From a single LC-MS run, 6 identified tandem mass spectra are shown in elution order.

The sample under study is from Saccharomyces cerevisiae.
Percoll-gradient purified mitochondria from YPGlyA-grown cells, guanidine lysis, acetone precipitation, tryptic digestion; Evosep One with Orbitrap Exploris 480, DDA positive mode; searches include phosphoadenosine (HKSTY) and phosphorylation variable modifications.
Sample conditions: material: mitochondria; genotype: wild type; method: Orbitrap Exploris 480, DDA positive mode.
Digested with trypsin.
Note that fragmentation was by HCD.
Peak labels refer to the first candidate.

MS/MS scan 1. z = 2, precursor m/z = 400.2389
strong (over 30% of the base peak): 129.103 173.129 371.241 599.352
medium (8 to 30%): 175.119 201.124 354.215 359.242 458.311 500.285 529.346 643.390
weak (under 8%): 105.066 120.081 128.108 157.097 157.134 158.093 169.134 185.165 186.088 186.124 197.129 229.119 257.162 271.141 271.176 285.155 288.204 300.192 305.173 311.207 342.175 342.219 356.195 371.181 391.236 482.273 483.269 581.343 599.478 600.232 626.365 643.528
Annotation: y1 = 175.119; y3 = 371.241; y4 = 500.285; y5 = 599.352; b2 = 201.124; b3 = 300.192; y1-17 = 158.093; y2-17 = 257.162; y3-17 = 354.215; y4-18 = 482.273; y5-18 = 581.343; a2 = 173.129; prec-18^2+ = 391.236; int(PV-28) = 169.134; int(PV) = 197.129; int(VE) = 229.119
Potential peptides: {"SIVEPVR": "99%"}
Calculated mass: 798.4600 Da

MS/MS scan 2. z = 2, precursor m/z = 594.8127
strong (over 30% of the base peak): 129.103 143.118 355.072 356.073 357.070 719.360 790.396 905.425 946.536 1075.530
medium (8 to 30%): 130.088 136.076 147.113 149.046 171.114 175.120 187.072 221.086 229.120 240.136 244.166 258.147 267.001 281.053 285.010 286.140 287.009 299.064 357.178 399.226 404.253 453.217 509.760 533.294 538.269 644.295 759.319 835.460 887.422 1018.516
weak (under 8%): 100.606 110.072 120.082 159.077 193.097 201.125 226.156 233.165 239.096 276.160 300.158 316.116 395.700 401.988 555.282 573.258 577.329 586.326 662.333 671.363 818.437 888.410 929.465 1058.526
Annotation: y1 = 175.120; y4 = 533.294; y5 = 662.333; y6 = 818.437; y8 = 1018.516; y8^2+ = 509.760; y9 = 1075.530; y9^2+ = 538.269; b2 = 171.114; b3 = 300.158; a2 = 143.118
Potential peptides: {"IGEAREVMQR": "99%"}
Calculated mass: 1187.6081 Da

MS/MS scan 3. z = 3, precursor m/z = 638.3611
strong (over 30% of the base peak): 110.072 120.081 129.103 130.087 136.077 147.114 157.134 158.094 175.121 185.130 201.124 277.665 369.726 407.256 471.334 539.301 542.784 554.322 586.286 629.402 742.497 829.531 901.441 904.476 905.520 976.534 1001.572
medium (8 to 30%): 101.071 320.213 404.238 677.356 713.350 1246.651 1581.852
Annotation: y1 = 147.114; y4 = 471.334; y6 = 629.402; y7 = 742.497; y8 = 829.531; y10 = 1001.572; y13 = 1246.651; b3 = 407.256; b4 = 554.322; b4^2+ = 277.665; b6^2+ = 369.726; b10^2+ = 542.784; y1-18 = 129.103; y1-17 = 130.087; b7-18^2+ = 404.238; b13-18^2+ = 677.356; int(LA-28) = 157.134; int(LA) = 185.130; int(SI) = 201.124; immonium H = 110.072; immonium F = 120.081
Potential peptides: {"RLHFLASSGDSISAPVKK": "99%"}
Calculated mass: 1912.0530 Da

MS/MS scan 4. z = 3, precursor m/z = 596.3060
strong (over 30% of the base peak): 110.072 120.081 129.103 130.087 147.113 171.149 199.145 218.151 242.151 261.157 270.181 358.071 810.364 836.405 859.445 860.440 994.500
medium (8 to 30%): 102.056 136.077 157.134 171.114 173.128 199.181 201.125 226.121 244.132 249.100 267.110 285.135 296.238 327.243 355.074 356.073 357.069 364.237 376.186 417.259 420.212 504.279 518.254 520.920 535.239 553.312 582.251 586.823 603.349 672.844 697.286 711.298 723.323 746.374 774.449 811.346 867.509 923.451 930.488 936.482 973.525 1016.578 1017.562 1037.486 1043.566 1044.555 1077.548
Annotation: y1 = 147.113; y2 = 261.157; y3 = 376.186; y4 = 504.279; y5 = 603.349; y13^3+ = 520.920; b3 = 364.237; b8 = 923.451; b9 = 1037.486; y1-18 = 129.103; y1-17 = 130.087; y2-17 = 244.132; a2 = 199.181; immonium E = 102.056; immonium H = 110.072; immonium F = 120.081
Potential peptides: {"LLHESIDDNFVKDNK": "99%"}
Calculated mass: 1785.8897 Da

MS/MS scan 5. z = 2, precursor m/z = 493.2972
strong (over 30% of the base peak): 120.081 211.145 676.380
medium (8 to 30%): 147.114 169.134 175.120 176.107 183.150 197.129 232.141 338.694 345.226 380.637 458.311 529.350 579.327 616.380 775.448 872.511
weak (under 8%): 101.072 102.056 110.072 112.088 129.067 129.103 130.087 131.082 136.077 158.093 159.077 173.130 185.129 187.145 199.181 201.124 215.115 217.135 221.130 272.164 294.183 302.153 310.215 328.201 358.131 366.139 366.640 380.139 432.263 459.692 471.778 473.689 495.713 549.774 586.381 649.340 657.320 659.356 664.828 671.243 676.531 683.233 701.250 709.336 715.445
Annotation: y1 = 175.120; y4 = 432.263; y5 = 579.327; y6 = 676.380; y6^2+ = 338.694; y7 = 775.448; y8 = 872.511; b2 = 211.145; b3 = 310.215; y1-17 = 158.093; y6-17 = 659.356; a2 = 183.150; int(PV-28) = 169.134; int(LS-28) = 173.130; int(PV) = 197.129; int(LS) = 201.124; int(PVP) = 294.183; int(PFG) = 302.153; immonium R-17 = 112.088; immonium F = 120.081
Potential peptides: {"LPVPFGLSR": "99%"}
Calculated mass: 984.5757 Da

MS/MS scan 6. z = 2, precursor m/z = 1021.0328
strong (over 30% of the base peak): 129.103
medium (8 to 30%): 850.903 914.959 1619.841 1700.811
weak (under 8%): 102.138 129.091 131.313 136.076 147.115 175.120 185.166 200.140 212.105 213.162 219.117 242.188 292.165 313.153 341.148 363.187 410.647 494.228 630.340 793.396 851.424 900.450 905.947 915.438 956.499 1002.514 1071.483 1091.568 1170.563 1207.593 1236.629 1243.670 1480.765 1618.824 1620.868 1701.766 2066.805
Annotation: y1 = 147.115; y3 = 363.187; y4 = 494.228; y8 = 1071.483; y9 = 1170.563; y15 = 1700.811; y15^2+ = 850.903; y16^2+ = 914.959; b2 = 213.162; y1-18 = 129.103; y16-18^2+ = 905.947; a2 = 185.166; int(PGG) = 212.105; int(PGGT) = 313.153; immonium Y = 136.076
Potential peptides: {"VLKPGGTFAVYEWVMTDK": "90%"}
Calculated mass: 2040.0390 Da